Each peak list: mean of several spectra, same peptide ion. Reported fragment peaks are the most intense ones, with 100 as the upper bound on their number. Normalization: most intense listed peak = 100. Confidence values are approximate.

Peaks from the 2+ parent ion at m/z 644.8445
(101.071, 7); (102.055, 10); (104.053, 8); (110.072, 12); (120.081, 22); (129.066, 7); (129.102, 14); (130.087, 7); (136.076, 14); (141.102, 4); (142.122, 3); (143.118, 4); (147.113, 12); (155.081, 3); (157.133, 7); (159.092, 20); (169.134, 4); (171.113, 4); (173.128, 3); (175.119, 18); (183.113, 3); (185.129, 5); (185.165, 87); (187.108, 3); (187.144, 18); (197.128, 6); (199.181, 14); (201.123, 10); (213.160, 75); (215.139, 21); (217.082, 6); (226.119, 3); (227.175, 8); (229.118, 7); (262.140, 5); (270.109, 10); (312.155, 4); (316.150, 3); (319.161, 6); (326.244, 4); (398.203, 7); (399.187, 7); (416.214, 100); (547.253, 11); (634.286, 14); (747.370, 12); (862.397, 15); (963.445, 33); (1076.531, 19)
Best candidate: VLITDLSMPGDK
Match confidence: 99%
Formula: C56H97N13O19S
Bonds covered: 10 of 11
Protein: Transcriptional regulatory protein RcsB (rcsB, P0DMC7)
Position in protein: 52-63
Species: Escherichia coli
Order not shown by the fragments: V1-L2
Fragment ions: 104.053: imm M; 129.102: y1-H2O; 130.087: y1-NH3; 147.113: y1; 155.081: PG internal; 173.128: LS-CO internal; 183.113: LS-H2O internal; 185.165: a2; 187.144: IT-CO internal; 197.128: IT-H2O internal; 199.181: LI-CO internal; 201.123: LS internal; 213.160: b2; 215.139: IT internal; 217.082: TD internal; 227.175: LI internal; 229.118: DL internal; 262.140: y2; 270.109: PGD internal; 316.150: DLS internal; 319.161: y3; 326.244: b3; 398.203: y4-H2O; 399.187: y4-NH3; 416.214: y4; 547.253: y5; 634.286: y6; 747.370: y7; 862.397: y8; 963.445: y9; 1076.531: y10

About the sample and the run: The sample under study is from Escherichia coli. Precursors were fragmented using HCD.